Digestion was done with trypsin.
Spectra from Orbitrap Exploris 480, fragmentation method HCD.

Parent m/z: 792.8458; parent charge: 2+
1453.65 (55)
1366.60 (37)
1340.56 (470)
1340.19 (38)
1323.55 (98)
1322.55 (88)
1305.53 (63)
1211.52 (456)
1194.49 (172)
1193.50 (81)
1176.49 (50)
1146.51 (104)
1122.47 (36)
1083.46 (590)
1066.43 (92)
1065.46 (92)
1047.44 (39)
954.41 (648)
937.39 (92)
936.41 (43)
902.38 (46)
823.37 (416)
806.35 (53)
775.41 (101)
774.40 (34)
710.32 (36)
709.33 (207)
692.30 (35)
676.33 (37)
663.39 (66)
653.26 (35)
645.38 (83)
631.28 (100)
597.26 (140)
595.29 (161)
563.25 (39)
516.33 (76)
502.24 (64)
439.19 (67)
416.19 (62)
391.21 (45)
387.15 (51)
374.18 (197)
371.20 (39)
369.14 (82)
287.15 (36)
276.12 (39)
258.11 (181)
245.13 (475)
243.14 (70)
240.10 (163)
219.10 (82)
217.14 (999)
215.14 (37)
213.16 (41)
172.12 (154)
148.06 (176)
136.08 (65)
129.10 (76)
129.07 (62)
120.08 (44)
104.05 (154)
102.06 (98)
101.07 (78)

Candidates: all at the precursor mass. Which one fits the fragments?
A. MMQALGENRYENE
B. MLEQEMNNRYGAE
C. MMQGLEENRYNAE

The answer is MLEQEMNNRYGAE, option B. Totals of matched b and y ions: 3 for A, 18 for B and 4 for C.

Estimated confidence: almost certain
Fragment ions: 101.07 is Imm-Q | 102.06 is Imm-E | 104.05 is Imm-M | 129.07 is internal GA | 136.08 is Imm-Y | 148.06 is y1+ | 215.14 is internal LE-CO | 217.14 is a2+ | 219.10 is y2+ | 243.14 is internal LE | 245.13 is b2+ | 258.11 is y3-H2O+ | 276.12 is y3+ | 369.14 is internal EQE-H2O | 371.20 is internal LEQ | 374.18 is b3+ | 387.15 is internal EQE | 439.19 is y4+ | 502.24 is b4+ | 595.29 is y5+ | 597.26 is y10-H2O++ | 631.28 is b5+ | 692.30 is y6-NH3+ | 709.33 is y6+ | 710.32 is b12-H2O++ | 806.35 is y7-NH3+ | 823.37 is y7+ | 936.41 is y8-H2O+ | 937.39 is y8-NH3+ | 954.41 is y8+ | 1065.46 is y9-H2O+ | 1066.43 is y9-NH3+ | 1083.46 is y9+ | 1146.51 is b9+ | 1193.50 is y10-H2O+ | 1194.49 is y10-NH3+ | 1211.52 is y10+ | 1322.55 is y11-H2O+ | 1323.55 is y11-NH3+ | 1340.56 is y11+ | 1366.60 is b11+ | 1453.65 is y12+